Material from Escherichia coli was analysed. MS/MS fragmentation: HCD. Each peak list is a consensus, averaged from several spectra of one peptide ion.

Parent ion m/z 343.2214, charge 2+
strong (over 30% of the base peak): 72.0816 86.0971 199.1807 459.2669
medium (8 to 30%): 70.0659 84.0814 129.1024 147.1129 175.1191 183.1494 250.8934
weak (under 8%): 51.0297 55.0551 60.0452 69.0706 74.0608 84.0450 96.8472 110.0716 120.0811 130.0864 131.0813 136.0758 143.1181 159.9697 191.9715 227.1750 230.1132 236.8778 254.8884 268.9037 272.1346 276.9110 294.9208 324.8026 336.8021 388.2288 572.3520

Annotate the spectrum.
72.0816 (imm(V)) | 86.0971 (imm(L/I)) | 175.1191 (y1) | 199.1807 (a2) | 227.1750 (b2) | 459.2669 (y5) | 572.3520 (y6)

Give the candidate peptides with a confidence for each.
LLGGAVR
Match confidence: highly likely

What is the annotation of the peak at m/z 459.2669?
The peak at m/z 459.2669 belongs to y5, i.e. the last 5 residues (GGAVR), charge 1+.

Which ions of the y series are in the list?
y1, y5 and y6.